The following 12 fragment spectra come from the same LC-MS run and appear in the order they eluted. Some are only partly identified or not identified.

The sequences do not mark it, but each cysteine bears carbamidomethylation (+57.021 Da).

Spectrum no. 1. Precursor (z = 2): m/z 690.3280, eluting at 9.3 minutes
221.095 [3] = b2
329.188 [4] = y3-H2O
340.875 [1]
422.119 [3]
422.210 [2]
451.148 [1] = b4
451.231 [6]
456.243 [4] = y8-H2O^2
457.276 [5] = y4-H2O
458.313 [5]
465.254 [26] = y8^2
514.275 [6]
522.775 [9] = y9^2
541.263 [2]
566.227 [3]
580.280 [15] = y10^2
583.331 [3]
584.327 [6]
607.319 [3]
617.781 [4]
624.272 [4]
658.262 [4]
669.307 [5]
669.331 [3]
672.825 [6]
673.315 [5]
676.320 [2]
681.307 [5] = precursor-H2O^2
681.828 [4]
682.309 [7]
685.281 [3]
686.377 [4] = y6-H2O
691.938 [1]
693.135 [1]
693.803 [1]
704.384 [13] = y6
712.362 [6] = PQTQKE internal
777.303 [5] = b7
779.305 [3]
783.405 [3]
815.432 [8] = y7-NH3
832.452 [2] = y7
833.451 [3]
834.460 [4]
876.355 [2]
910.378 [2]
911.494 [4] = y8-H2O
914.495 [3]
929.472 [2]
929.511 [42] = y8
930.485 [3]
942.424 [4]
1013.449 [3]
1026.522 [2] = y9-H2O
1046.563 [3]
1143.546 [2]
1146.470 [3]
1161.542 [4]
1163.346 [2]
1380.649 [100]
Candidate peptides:
#1 GYDDPQTQKEAK - 99%
Mods: none | Neutral mass: 1378.641 Da

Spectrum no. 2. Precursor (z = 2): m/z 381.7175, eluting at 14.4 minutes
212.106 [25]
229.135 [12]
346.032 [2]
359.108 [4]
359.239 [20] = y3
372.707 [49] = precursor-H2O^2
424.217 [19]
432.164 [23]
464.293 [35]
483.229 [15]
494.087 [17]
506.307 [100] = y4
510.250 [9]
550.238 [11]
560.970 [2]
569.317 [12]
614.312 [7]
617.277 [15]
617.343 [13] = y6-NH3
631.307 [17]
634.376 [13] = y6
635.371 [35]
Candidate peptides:
#1 GAGAFALR - 90%
Mods: none | Neutral mass: 761.420 Da

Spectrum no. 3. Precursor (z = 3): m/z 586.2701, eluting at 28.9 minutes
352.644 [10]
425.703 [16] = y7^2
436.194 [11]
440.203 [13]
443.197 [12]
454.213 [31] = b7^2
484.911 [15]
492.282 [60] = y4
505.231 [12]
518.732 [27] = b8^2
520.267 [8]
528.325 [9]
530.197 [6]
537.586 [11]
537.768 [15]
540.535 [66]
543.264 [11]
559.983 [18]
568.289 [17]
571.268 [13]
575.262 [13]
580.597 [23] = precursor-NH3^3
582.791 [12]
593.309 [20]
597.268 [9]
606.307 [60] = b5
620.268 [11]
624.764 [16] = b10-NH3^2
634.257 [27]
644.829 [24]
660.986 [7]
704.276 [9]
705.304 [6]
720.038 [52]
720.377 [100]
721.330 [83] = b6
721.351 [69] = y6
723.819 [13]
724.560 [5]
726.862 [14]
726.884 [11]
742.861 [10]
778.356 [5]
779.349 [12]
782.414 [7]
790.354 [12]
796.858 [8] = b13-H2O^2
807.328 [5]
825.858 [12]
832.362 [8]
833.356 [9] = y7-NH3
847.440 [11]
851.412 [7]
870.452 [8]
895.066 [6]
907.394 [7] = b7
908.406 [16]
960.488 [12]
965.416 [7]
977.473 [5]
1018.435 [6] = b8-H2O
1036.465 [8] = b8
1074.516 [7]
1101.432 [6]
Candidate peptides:
#1 QRYASDWENDPTFK - 90%
Mods: none | Neutral mass: 1755.788 Da

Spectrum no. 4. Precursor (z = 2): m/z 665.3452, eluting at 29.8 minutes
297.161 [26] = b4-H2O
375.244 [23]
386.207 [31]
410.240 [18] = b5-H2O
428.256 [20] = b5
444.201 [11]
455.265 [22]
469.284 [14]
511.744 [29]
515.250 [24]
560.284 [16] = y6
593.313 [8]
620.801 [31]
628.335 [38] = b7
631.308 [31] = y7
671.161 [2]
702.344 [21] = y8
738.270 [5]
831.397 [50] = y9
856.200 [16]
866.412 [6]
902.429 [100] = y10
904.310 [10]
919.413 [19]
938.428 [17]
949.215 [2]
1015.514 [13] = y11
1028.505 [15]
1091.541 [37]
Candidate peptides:
#1 TAAALAEAAEGAAGR - 90%
Mods: none | Neutral mass: 1328.676 Da

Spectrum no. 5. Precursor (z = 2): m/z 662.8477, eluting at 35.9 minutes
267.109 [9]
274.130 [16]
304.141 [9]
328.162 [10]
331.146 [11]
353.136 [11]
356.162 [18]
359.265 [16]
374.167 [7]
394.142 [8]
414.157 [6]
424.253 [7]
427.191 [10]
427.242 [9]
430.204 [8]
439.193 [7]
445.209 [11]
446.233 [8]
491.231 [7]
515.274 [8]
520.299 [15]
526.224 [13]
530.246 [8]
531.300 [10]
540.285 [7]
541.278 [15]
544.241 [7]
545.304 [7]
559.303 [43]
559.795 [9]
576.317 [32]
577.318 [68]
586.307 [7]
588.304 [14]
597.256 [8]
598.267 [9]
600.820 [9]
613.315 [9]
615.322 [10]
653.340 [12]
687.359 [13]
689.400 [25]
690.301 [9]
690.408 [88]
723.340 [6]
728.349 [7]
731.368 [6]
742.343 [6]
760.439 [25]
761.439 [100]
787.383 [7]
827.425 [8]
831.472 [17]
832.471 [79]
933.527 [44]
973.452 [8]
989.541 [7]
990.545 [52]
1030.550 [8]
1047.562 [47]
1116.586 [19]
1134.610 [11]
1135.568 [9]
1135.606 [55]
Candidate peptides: unknown
Neutral mass: 1323.681 Da
Part of the spectrum fits: STSGGTAALGCLVK (2+, m/z 661.34): y3 359.265, y5 576.317, y6 689.400, y7 760.439, y8 831.472, y10 989.541

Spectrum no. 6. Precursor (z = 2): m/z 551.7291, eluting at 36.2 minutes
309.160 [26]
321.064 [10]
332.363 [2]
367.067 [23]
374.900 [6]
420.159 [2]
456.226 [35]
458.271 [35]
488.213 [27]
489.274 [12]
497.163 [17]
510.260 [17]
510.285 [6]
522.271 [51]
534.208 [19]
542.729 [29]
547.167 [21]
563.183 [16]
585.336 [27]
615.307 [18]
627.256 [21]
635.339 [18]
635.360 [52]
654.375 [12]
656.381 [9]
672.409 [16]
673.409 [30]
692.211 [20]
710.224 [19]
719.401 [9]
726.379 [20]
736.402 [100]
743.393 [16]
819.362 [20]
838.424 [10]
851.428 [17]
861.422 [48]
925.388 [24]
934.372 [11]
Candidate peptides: unassigned
Neutral mass: 1101.444 Da

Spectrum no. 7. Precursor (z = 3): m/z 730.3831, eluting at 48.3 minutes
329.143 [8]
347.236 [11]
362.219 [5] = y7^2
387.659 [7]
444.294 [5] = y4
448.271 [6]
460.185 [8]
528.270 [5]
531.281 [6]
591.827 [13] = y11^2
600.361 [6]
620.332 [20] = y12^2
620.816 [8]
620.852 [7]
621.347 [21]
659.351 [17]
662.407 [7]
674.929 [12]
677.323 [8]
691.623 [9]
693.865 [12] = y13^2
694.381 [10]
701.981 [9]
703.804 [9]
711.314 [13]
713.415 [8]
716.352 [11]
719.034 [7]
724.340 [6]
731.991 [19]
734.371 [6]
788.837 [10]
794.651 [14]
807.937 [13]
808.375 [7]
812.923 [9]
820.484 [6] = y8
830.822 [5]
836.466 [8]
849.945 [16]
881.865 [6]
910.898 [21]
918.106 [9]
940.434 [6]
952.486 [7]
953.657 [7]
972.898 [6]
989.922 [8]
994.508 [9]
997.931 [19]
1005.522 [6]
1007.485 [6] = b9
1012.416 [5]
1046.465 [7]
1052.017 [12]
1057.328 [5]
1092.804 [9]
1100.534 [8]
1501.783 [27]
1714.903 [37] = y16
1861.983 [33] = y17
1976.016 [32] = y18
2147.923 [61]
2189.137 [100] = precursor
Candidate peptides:
#1 VNNFTLNFGPQHPAAHGVLR - 90%
Mods: none | Neutral mass: 2188.127 Da

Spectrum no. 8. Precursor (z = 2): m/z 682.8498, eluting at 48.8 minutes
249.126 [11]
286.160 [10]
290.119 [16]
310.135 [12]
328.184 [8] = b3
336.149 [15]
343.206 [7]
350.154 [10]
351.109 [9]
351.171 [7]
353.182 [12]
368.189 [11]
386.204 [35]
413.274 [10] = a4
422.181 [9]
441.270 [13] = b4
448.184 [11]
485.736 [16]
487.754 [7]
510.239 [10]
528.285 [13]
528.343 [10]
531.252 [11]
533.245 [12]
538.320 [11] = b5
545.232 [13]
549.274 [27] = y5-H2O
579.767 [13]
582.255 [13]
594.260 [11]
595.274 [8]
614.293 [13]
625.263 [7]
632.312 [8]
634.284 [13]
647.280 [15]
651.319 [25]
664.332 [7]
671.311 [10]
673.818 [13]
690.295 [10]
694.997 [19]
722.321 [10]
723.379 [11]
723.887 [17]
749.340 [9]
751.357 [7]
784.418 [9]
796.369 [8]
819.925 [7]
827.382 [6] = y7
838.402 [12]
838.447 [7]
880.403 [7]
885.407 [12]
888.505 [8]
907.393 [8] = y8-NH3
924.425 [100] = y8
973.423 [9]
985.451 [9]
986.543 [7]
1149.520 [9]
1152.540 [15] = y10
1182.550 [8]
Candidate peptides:
#1 LVDIPEMGYTAR - 90%
Mods: none | Neutral mass: 1363.685 Da

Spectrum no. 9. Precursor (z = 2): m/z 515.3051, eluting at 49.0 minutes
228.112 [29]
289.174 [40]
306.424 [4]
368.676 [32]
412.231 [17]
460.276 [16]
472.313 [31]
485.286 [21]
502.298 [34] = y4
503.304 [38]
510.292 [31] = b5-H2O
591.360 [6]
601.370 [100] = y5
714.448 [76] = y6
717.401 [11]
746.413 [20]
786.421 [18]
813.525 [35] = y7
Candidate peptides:
#1 ESVLVLDVR - 90%
Mods: none | Neutral mass: 1028.596 Da

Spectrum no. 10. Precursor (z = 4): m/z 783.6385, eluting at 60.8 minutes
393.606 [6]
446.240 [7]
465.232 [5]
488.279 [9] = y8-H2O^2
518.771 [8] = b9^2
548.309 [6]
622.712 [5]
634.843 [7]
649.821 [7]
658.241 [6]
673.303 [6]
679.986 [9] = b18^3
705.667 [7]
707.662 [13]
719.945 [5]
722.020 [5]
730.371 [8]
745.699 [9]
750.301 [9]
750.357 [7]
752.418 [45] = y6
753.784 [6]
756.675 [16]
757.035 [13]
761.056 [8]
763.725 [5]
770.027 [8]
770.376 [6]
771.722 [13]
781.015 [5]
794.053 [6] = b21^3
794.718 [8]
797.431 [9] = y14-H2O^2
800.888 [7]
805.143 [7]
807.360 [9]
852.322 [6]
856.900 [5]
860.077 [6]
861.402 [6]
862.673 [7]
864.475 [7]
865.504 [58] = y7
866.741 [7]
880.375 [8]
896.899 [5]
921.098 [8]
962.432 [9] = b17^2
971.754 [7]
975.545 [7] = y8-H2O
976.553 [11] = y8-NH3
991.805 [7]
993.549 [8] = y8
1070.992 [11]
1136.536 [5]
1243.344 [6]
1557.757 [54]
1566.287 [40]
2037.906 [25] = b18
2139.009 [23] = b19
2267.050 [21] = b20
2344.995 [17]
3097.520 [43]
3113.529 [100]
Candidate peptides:
#1 KTTDKDYIASEHMQAFGNTQLTDYIIK - 60%
Neutral mass: 3130.525 Da

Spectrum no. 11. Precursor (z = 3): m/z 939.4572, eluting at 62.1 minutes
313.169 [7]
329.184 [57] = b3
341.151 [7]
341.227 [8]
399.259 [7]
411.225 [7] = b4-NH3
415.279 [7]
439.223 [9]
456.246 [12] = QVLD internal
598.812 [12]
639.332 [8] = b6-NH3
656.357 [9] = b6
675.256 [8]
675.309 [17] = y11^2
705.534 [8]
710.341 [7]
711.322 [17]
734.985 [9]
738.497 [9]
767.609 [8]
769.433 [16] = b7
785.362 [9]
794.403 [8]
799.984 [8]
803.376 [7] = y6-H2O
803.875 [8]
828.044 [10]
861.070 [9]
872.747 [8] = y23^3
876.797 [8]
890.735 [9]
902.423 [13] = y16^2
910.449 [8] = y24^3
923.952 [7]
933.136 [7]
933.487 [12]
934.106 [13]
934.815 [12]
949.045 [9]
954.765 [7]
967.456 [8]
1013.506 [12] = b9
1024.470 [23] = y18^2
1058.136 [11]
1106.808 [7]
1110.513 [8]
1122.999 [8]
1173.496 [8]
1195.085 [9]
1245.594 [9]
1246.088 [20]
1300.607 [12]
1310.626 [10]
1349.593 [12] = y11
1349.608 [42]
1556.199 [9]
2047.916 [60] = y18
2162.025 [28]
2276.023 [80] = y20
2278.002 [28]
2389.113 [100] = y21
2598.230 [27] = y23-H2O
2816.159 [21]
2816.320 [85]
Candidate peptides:
#1 SLQVLDLEDAQLAAPQDSTYQHMSR - 90%
Mods: none | Neutral mass: 2815.350 Da

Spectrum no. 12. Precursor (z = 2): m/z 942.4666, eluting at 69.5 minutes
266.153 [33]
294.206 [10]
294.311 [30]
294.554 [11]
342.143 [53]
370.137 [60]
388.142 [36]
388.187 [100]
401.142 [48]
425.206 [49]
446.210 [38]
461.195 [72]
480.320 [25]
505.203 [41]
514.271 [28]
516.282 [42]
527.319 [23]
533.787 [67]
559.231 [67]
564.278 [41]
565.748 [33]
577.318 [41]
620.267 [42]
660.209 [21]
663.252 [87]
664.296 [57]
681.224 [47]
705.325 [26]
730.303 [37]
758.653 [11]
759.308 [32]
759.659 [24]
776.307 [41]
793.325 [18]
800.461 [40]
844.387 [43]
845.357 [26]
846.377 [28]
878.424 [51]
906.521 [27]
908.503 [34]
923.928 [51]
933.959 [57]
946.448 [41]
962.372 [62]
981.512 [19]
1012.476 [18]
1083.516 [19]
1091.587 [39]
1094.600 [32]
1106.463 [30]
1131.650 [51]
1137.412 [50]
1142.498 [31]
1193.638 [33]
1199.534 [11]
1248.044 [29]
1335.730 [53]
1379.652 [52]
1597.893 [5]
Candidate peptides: no reliable match
Neutral mass: 1882.919 Da

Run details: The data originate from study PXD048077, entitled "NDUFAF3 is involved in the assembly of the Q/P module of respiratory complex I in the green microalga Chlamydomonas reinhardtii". Biological source: Chlamydomonas reinhardtii. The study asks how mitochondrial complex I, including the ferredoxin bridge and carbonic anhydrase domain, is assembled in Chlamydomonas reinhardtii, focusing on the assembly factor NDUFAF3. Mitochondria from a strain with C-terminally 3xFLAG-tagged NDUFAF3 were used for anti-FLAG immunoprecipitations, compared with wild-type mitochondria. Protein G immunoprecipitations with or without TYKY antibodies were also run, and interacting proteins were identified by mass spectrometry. Sample details: material: purified mitochondria; extract: immunoprecipitation eluate. The protein sample was treated with trypsin for digestion. Spectra from Q Exactive.